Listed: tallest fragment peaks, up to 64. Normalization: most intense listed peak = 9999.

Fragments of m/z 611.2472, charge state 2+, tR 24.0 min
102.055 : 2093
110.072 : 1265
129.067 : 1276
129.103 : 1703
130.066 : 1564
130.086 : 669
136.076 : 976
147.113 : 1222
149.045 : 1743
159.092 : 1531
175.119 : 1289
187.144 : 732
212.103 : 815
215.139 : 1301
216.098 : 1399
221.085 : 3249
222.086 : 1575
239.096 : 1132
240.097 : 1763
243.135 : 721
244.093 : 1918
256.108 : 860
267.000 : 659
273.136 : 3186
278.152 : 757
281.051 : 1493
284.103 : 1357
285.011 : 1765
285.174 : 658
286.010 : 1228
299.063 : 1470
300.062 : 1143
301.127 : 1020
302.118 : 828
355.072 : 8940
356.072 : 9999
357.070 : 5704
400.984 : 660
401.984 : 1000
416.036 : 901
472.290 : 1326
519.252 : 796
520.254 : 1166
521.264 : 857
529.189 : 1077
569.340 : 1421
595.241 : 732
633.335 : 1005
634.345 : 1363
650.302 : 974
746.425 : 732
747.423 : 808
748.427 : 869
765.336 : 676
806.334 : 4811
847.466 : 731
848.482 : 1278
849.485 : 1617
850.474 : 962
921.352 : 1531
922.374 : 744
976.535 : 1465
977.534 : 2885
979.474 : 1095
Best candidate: NWDPNSDDMK 99%
Mods: none | Bond coverage: 5 of 9 | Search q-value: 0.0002 | Protein: Holocytochrome-c1 synthase (CYT2, Q00873) | Location: 94-103 | Taxon: Saccharomyces cerevisiae | Precursor neutral mass: 1220.480 Da
What each peak is: {"806.334": "y7", "273.136": "a2", "129.103": "y1-H2O", "159.092": "W immonium", "921.352": "y8", "284.103": "b2-NH3", "147.113": "y1", "301.127": "b2", "278.152": "y2", "595.241": "y5", "130.086": "y1-NH3"}

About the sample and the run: The sample comes from Saccharomyces cerevisiae. Percoll-gradient purified mitochondria from YPGlyA-grown cells, guanidine lysis, acetone precipitation, tryptic digestion; Evosep One with Orbitrap Exploris 480, DDA positive mode; searches include phosphoadenosine (HKSTY) and phosphorylation variable modifications. Sample details: material: mitochondria; genotype: wild type; method: Orbitrap Exploris 480, DDA positive mode. The protease used was trypsin. Fragment ions were generated by HCD.